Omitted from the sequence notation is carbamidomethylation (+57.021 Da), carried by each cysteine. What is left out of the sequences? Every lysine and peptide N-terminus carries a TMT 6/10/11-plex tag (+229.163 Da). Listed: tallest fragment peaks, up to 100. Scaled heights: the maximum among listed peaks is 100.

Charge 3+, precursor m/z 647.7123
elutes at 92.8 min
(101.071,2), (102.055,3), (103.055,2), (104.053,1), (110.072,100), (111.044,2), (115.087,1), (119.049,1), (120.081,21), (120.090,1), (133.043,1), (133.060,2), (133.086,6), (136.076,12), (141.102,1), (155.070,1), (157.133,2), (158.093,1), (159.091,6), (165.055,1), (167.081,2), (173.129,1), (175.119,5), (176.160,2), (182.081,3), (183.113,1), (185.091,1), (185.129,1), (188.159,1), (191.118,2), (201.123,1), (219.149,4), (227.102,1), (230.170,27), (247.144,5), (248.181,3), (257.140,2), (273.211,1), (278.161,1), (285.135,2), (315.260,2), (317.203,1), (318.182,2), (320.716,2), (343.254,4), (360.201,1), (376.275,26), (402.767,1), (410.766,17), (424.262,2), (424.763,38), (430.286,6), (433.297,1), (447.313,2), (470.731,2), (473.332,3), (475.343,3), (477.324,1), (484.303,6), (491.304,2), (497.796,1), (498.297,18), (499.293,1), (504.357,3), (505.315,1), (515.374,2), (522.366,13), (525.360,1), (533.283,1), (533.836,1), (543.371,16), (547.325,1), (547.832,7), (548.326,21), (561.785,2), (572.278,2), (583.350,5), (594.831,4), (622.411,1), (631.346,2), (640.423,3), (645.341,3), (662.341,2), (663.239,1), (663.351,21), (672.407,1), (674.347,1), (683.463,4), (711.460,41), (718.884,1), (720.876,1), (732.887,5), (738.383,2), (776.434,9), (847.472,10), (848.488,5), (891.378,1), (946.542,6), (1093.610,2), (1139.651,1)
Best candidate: LSIPAHFVALN(deam)GDK
Probability correct: 99%
Modified residues: deamidation on N11
Precursor mass error: +0.7 ppm
Intensity explained: 72%
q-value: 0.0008
Measured neutral mass: 1940.115 Da
Order not shown by the fragments: none
Assigned peaks: 110.072 immonium H, 711.460 b5, 424.763 b6++, 230.170 tag ion, 376.275 y1, 120.081 immonium F, 663.351 y4, 548.326 y3, 498.297 b7++, 543.371 b3, 847.472 y6, 776.434 y5, 547.832 b8++, 946.542 y7, 430.286 b2, 247.144 FV internal, 583.350 b9++, 343.254 b1, 219.149 FV-CO internal, 683.463 a5, 640.423 b4, 645.341 y4-H2O, 515.374 a3, 285.135 HF internal, 318.182 FVA internal, 315.260 a1, 257.140 HF-CO internal, 1093.610 y8, 491.304 y2, 157.133 AL-CO internal, 173.129 SI-CO internal, 622.411 b4-H2O, 525.360 b3-H2O, 183.113 SI-H2O internal, 201.123 SI internal, 185.129 AL internal

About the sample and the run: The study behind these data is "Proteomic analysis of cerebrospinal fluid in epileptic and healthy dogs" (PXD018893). The sample was sourced from Canis lupus familiaris. The sample: material: cerebrospinal fluid. Digest: trypsin. Instrument | Q Exactive Plus.